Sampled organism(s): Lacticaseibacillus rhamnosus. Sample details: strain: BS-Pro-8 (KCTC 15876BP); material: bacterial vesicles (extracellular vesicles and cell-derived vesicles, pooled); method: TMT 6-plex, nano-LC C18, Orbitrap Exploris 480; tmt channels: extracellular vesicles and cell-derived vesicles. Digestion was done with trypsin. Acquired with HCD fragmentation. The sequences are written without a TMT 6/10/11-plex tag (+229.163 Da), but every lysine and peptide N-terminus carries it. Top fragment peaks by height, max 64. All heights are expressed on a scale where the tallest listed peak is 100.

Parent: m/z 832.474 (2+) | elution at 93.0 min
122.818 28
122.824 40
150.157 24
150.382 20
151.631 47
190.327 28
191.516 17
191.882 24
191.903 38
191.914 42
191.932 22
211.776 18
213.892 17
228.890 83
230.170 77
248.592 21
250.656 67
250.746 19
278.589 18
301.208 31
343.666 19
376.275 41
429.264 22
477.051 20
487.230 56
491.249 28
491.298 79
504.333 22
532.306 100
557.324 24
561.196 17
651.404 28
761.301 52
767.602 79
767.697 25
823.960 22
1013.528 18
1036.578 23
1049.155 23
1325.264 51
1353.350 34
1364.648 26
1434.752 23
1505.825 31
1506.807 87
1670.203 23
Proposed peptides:
1. AQQAGAWAFQK (prob. 90%)
PTMs: only the fixed ones
Cleavages seen: 7 of 10
Precursor neutral mass: 1662.933 Da
Order not fixed by the main ion series: G5-A8
Interpreted peaks:
122.818 28 none
122.824 40 none
150.157 24 none
150.382 20 none
151.631 47 none
190.327 28 none
191.516 17 none
191.882 24 none
191.903 38 none
191.914 42 none
191.932 22 none
211.776 18 none
213.892 17 none
228.890 83 none
230.170 77 intact tag
248.592 21 none
250.656 67 none
250.746 19 none
278.589 18 none
301.208 31 b1+
343.666 19 none
376.275 41 y1+
429.264 22 b2+
477.051 20 none
487.230 56 none
491.249 28 none
491.298 79 none
504.333 22 y2+
532.306 100 none
557.324 24 b3+
561.196 17 none
651.404 28 y3+
761.301 52 none
767.602 79 none
767.697 25 none
823.960 22 prec-NH3++
1013.528 18 b8+
1036.578 23 y7+
1049.155 23 none
1325.264 51 none
1353.350 34 none
1364.648 26 none
1434.752 23 none
1505.825 31 none
1506.807 87 none
1670.203 23 none